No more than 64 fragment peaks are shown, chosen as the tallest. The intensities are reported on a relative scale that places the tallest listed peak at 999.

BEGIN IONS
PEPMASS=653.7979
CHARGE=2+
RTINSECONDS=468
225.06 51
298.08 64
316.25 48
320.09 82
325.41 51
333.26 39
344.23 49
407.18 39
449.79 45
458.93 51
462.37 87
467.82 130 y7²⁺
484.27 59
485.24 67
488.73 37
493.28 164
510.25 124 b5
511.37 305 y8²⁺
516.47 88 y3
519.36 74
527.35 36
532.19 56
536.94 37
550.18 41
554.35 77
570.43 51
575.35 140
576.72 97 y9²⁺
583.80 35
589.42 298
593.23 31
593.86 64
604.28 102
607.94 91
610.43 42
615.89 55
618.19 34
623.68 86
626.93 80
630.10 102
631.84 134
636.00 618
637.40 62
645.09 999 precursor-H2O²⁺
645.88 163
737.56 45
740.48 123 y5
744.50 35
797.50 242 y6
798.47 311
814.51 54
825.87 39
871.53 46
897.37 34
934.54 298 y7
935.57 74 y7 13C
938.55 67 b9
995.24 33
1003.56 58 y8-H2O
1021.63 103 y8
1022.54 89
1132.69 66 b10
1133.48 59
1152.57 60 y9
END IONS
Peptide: GPMSHGSHFH(cam)R
Est. probability: 45%
Other candidates: GPMSHGSH(cam)FHR 25%
These differ only in where the modification sits.

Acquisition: organism=Staphylococcus aureus subsp. aureus str. Newman. The sample: strain: Newman; material: cells; medium: chemically defined medium without methionine; treatment: methionine addition after methionine deprivation; dose: 10 mM methionine; time: 240 min after methionine addition; method: Orbitrap Elite, label-free. The proteins had been digested by trypsin. Fragmentation: CID. Fragments were measured at unit resolution, so match them within 0.5 m/z.